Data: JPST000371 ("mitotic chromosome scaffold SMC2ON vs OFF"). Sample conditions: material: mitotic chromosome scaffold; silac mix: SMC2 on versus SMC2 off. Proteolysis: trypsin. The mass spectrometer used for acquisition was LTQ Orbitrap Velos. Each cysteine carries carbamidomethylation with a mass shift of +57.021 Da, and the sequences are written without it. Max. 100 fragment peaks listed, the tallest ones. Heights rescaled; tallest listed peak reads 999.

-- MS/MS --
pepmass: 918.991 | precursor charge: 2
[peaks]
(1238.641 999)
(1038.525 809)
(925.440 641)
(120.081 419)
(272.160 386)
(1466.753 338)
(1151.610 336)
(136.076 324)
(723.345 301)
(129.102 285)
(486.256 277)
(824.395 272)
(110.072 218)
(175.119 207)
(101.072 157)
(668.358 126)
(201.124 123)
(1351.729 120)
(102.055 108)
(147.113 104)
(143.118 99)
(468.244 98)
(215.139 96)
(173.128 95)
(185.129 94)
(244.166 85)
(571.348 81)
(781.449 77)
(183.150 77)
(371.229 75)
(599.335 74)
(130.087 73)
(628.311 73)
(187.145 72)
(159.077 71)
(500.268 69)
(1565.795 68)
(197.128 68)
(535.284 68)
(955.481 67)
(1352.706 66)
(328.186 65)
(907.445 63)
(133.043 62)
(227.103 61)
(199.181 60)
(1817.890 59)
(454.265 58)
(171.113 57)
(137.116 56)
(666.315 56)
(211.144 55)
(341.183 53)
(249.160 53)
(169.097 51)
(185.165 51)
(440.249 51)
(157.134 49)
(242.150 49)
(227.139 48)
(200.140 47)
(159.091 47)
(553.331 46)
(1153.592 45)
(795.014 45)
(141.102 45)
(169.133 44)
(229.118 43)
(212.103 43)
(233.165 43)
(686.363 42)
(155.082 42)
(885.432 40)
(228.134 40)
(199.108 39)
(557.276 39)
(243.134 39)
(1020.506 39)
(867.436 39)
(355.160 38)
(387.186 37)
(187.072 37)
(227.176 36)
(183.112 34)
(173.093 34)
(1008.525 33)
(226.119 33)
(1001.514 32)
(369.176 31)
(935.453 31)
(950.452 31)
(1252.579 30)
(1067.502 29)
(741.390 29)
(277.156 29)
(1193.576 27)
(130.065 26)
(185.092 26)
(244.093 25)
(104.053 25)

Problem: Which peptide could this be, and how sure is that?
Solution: TGIVDISILTTGMSTTAR
Est. probability: 99%

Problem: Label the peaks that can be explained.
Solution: [(1238.641, "y12"), (1038.525, "y10"), (925.440, "y9"), (272.160, "b3"), (1466.753, "y14"), (1151.610, "y11"), (723.345, "y7"), (486.256, "b5"), (824.395, "y8"), (175.119, "y1"), (668.358, "b7-H2O"), (201.124, "internal-IS"), (1351.729, "y13"), (143.118, "internal-GI-CO"), (468.244, "b5-H2O"), (215.139, "internal-LT"), (173.128, "internal-IS-CO"), (244.166, "a3"), (571.348, "a6"), (781.449, "b8-H2O"), (371.229, "b4"), (599.335, "b6"), (187.145, "internal-LT-CO"), (159.077, "b2"), (197.128, "internal-LT-H2O"), (535.284, "y5"), (328.186, "internal-IVD"), (199.181, "internal-IL-CO"), (171.113, "internal-GI"), (229.118, "internal-DI"), (155.082, "internal-TA-H2O"), (1020.506, "y10-H2O"), (227.176, "internal-IL"), (183.112, "internal-IS-H2O"), (173.093, "internal-TA"), (104.053, "immonium M")]

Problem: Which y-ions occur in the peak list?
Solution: y1, y5, y7, y8, y9, y10, y11, y12, y13 and y14.

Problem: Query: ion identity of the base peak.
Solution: m/z 1238.641 = y12; the last 12 residues (SILTTGMSTTAR), charge 1+.

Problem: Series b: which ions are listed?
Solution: b2, b3, b4, b5 and b6.

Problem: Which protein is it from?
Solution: DNA replication licensing factor MCM4 (MCM4, E1C2U4), residues 774 to 791.